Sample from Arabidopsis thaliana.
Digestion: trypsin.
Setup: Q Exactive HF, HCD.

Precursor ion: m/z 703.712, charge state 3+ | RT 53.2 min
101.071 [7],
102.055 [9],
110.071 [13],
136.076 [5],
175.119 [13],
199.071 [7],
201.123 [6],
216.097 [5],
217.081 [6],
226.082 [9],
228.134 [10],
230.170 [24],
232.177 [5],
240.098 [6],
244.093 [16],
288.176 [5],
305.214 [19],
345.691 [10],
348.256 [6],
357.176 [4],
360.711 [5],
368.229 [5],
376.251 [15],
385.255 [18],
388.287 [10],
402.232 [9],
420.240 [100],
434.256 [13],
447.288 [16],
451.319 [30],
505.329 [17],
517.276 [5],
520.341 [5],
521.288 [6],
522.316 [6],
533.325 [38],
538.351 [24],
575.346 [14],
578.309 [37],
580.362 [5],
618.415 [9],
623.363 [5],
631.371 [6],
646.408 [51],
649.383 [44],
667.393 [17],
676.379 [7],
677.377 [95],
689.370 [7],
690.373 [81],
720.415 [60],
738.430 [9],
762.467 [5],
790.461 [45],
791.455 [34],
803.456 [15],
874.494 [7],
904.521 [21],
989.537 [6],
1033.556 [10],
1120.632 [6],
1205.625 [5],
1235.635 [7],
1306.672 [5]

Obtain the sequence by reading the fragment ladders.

Precursor m/z = 703.712, charge = 3+, neutral mass = 2108.114 Da.

From the C-terminus, the y series, with water plus one proton (19.018) as its origin:
y1 175.119: +156.101 = R
y3 385.255: +210.136 = maybe L/I + P; order not shown
y4 522.316: +137.061 = H
y5 623.363: +101.047 = T
y6 720.415: +97.052 = P
y7 791.455: +71.040 = A
y ion 1235.635: +444.180 = a stretch of undetermined residues
y ion 1306.672: +71.037 = A
Gap from the last y ion to MH+: 802.45 = a stretch of undetermined residues

b series read N-terminus first; origin at a proton (1.007):
b1 376.251: +375.244 = A with the terminal +304.21
b2 447.288: +71.037 = A
b3 575.346: +128.058 = Q
b4 690.373: +115.027 = D
b5 803.456: +113.083 = L/I
b6 874.494: +71.038 = A

From these steps alone: [+304.2071]-AAQDLA(444.180 Da)APTH(210.136 Da)R. I and L are not distinguished.

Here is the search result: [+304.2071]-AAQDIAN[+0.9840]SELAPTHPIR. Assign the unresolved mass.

- N[+0.9840]SEL: calculated 444.186, observed 444.180
- PI: calculated 210.137, observed 210.136
Peptide mass: 2108.119 Da (calculated).

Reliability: high
Fragment annotation:
101.071	Q immonium
102.055	E immonium
110.071	H immonium
175.119	y1
305.214	tag ion
348.256	a1
357.176	internal-QDI
360.711	y6²⁺
368.229	y3-NH3
376.251	b1
385.255	y3
447.288	b2
522.316	y4
575.346	b3
623.363	y5
690.373	b4
720.415	y6
791.455	y7
803.456	b5
874.494	b6
1235.635	y11
1306.672	y12